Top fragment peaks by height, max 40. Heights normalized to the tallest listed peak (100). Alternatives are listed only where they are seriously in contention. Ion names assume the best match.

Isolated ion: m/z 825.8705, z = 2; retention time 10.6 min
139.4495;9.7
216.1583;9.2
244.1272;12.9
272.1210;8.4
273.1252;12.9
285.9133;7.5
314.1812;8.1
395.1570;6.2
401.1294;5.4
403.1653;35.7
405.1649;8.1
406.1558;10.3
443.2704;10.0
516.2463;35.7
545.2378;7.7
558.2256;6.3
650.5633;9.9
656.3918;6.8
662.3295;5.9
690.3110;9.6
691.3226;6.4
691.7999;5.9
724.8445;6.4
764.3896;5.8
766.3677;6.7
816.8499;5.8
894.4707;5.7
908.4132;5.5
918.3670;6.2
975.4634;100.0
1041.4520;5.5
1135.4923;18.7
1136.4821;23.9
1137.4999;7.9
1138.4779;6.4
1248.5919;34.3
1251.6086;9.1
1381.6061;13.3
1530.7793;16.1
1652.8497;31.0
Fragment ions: [(244.1272, "a_2"), (272.1210, "b_2"), (403.1653, "b_3"), (405.1649, "int MIC(+57.02)"), (516.2463, "b_4"), (662.3295, "y_6"), (690.3110, "y_12++"), (816.8499, "p-H2O++"), (975.4634, "y_9"), (1135.4923, "y_10"), (1248.5919, "y_11")]
Possible peptides:
1. (+57.02)-DVMIC(+57.02)PDTSLEDAK	40%
2. other	60%
Neutral mass: 1649.726 Da

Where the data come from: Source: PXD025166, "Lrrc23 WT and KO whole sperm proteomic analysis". Sampled organism(s): Mus musculus. Experimental condition: material: sperm; genotype: wild type; extract: urea lysate, trypsin digest. Enzyme used for proteolysis: trypsin. Instrument = timsTOF Pro.